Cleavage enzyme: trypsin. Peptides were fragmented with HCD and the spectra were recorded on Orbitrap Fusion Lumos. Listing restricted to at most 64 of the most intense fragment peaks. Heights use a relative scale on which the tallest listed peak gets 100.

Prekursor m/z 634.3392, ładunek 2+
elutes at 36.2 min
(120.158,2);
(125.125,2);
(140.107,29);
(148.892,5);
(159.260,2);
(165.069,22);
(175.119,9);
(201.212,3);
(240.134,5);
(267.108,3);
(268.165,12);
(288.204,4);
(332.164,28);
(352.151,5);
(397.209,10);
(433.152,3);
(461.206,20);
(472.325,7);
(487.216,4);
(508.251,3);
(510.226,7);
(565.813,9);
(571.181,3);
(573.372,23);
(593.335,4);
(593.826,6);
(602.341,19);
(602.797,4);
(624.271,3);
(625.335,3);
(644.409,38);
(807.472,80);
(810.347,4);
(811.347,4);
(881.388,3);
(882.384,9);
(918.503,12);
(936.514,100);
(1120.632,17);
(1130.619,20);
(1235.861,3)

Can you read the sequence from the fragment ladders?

From precursor m/z 634.3392 and charge 2+, the neutral mass comes to 1266.664 Da.

y ladder, read from the C-terminal end, beginning with water plus a proton (19.018):
y1 175.119: +156.101 = R
y2 288.204: +113.085 = L/I
y(n) 472.325: +184.121 = perhaps A + L/I (order unknown)
y(n) 573.372: +101.047 = T
y(n) 644.409: +71.037 = A
y(n) 807.472: +163.063 = Y
y(n) 936.514: +129.042 = E
y(n) 1120.632: +184.118 = perhaps A + L/I (order unknown)
From the last y ion to the whole peptide (MH+): 147.04 = M(+15.99)

b series | from N-terminus | start H+ (1.007):
b(n) 332.164: +331.157 = residues not identified by this step
b(n) 461.206: +129.042 = E
b(n) 624.271: +163.065 = Y

Together the steps give M[Oxidation](184.118 Da)EYAT(184.121 Da)LR, with each open stretch written as its mass. L is written for L/I.

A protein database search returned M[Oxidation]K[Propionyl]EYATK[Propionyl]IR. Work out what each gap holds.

184.118 = K[Propionyl] (calculated 184.121)
184.121 = K[Propionyl] (calculated 184.121)
Peptide mass: 1266.664 Da (calculated).

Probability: 0.90
Peak annotations:
y1 175.119
b2-CH4SO 268.165
y2 288.204
b2 332.164
b3-CH4SO 397.209
b3 461.206
y3 472.325
y4 573.372
parent-CH4SO++ 602.341
b4 624.271
parent-H2O++ 625.335
y5 644.409
y6 807.472
y7-H2O 918.503
y7 936.514
y8 1120.632